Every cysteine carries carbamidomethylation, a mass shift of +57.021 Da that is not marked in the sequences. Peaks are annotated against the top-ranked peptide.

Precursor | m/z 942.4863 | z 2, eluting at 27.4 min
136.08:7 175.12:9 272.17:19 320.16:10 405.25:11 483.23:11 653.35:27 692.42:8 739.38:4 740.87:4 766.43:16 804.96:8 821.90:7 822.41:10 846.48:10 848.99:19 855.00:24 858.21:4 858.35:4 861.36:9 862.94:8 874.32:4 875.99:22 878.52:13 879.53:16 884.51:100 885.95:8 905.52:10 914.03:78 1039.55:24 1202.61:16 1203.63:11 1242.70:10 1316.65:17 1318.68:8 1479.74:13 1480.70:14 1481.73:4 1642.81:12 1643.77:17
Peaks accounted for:
136.08 Imm-Y
175.12 y1
405.25 b3
653.35 y5
766.43 y6
821.90 y12++
822.41 y12++ iso1
879.53 y7
885.95 y13++
1039.55 y8
1202.61 y9
1316.65 y10
1479.74 y11
1642.81 y12
Suggested sequence: IKYYNYCLIHNVQR
Estimated probability: 99%
Molecular formula: C86H130N24O22S
Theoretical neutral mass: 1882.9512 Da
Error: +3.6 ppm
Neutral mass: 1882.958 Da

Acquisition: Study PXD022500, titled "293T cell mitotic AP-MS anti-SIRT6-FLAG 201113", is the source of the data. Material from Homo sapiens was analysed. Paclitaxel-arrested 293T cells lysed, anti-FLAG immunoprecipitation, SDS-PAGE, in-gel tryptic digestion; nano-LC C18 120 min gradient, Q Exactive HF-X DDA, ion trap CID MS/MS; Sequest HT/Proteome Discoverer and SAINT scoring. The sample: strain: HEK293T; material: cells; treatment: paclitaxel (mitotic arrest); time: mitosis; medium: DMEM with 10% fetal bovine serum; extract: anti-FLAG immunoprecipitation, in-gel digest. Proteins were subjected to digestion with trypsin. The method of fragmentation was HCD.